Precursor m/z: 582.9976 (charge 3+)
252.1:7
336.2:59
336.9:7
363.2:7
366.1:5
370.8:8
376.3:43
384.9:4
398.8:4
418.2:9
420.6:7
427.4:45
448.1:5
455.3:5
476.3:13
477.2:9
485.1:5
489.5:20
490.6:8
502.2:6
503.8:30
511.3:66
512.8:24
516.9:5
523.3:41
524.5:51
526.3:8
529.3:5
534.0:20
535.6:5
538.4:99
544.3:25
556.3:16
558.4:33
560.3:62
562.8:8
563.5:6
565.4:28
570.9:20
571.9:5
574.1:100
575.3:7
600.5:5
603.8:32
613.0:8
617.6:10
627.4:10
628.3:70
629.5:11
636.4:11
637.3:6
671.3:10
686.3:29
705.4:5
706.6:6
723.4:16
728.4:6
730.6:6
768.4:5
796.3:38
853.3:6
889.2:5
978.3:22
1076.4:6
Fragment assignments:
| m/z | ion |
|---|---|
| 376.3 | y1 +K[TMT6plex] |
| 574.1 | y3 +PT |
| 671.3 | y4 +P |
| 336.2 | y4++ |
| 476.3 | y6++ +LS[Phospho] |
| 560.3 | y8++ +PA |
| 418.2 | b2 +[TMT6plex]-ST |
| 628.3 | b4 +PI |
| 796.3 | b6 +PA |
| 398.8 | b6++ |
| 455.3 | b7++ +L |
| 1076.4 | b8 +S[Phospho] |
| 686.3 | b11++ +PPT |
| 556.3 | y3-H2O |
| 370.8 | y5-H3PO4++ |
| 427.4 | y6-H3PO4++ |
| 978.3 | b8-H3PO4 |
| 489.5 | b8-H3PO4++ |
| 538.4 | b9-H3PO4++ |
| 511.3 | y8-H3PO4++ or y7++ |
| 575.3 | y3 13C |
| 629.5 | b4 13C |
First choice: [TMT6plex]-STPIPALS[Phospho]PPTK[TMT6plex]
Reliability: confident, 99%
Close rivals: none found
PTMs: a TMT 6/10/11-plex tag on the N-terminus, phosphorylation on S8 and a TMT 6/10/11-plex tag on K12 | Formula: C71[13C]8H134N15[15N]2O24P | Calculated mass: 1745.9734 Da | Error: -1.4 ppm | Matched intensity: 59% | Cleavages seen: 7 of 11 | Precursor neutral mass: 1745.971 Da | Order not fixed by the main ion series: S1-T2, P3-I4, P5-A6, P10-T11

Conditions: The biological source of the sample is Homo sapiens. The proteins were cleaved with trypsin. Spectra were recorded on Orbitrap Fusion Lumos using CID fragmentation. Fragment masses are of low resolution, good to about 0.5 m/z.